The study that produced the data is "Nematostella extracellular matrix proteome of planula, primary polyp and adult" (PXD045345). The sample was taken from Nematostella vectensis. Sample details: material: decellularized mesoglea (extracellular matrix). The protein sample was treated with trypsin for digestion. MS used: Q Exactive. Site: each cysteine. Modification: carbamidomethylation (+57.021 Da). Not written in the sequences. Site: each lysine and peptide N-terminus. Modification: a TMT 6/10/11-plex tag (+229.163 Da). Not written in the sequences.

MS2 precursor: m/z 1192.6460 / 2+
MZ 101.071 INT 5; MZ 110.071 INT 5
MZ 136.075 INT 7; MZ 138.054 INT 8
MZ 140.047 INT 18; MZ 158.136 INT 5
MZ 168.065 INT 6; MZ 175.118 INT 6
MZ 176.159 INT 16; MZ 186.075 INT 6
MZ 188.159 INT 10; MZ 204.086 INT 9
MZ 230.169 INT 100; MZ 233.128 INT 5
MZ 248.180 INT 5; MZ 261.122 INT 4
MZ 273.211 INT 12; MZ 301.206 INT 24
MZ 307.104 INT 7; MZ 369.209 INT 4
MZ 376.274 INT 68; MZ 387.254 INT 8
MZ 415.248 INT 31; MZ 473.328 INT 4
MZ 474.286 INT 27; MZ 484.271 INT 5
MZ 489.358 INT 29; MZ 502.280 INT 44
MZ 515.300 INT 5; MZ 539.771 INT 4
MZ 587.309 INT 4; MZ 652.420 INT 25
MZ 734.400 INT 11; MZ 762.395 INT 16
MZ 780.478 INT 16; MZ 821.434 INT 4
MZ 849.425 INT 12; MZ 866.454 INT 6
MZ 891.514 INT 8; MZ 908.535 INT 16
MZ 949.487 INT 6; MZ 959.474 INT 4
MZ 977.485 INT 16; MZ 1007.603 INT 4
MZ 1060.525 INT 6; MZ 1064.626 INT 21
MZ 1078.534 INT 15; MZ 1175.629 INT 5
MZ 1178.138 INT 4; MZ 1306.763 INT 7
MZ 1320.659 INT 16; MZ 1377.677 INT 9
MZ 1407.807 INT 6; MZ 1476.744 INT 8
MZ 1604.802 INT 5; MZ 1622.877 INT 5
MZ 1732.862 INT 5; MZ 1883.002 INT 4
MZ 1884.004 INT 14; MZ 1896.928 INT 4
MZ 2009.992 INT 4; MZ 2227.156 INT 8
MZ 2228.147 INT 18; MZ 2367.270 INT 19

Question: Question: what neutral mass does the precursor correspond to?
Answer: Taking the proton mass 1.00728 off the m/z and then multiplying by 2 gives 2383.277 Da.

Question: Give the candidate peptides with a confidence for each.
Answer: ANSPYSQTLEGVQQYLK, probability 0.99

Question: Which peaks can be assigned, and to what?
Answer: 101.071 is immonium Q | 136.075 is immonium Y | 230.169 is whole tag | 233.128 is internal-PY-CO | 261.122 is internal-PY | 273.211 is a1 | 301.206 is b1 | 376.274 is y1 | 387.254 is a2 | 415.248 is b2 | 474.286 is a3 | 484.271 is b3-H2O | 489.358 is y2 | 502.280 is b3 | 652.420 is y3 | 734.400 is a5 | 762.395 is b5 | 780.478 is y4 | 821.434 is a6 | 849.425 is b6 | 891.514 is y5-NH3 | 908.535 is y5 | 949.487 is a7 | 959.474 is b7-H2O | 977.485 is b7 | 1007.603 is y6 | 1060.525 is b8-H2O | 1064.626 is y7 | 1078.534 is b8 | 1320.659 is b10 | 1377.677 is b11 | 1407.807 is y10 | 1476.744 is b12 | 1604.802 is b13 | 1622.877 is y12 | 1732.862 is b14 | 1883.002 is y14